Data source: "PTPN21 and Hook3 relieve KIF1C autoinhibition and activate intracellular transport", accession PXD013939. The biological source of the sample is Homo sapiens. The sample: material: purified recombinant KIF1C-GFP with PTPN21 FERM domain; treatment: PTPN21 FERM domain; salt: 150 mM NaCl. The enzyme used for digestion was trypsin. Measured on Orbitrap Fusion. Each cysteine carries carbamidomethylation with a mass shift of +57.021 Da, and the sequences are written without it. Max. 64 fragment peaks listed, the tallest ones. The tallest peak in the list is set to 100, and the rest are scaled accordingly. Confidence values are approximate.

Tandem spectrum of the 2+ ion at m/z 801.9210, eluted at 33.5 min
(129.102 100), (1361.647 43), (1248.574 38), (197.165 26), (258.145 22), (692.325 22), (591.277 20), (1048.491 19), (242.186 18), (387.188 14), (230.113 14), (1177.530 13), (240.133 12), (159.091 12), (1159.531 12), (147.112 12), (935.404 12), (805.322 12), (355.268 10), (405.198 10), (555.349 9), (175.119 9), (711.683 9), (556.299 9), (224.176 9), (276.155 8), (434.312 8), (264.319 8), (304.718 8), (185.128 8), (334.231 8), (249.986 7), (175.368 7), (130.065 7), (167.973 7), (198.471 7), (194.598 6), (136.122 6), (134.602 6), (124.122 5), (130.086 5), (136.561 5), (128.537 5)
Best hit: KIIAELNETWEEK
Confidence: likely, 75%
Also possible: KLIAELNETWEEK, long shot, 25%
The I/L forms fit the peaks equally well.
Neutral mass: 1601.827 Da
Peaks accounted for (top candidate):
mz,ion
147.112,y1
276.155,y2
405.198,y3
591.277,y4
692.325,y5
935.404,y7
1048.491,y8
1177.530,y9
1248.574,y10
1361.647,y11
242.186,b2
355.268,b3
555.349,b5
129.102,y1-H2O
130.086,y1-NH3
258.145,y2-H2O
387.188,y3-H2O
1159.531,y9-H2O
224.176,b2-H2O
185.128,internal IA
159.091,W immonium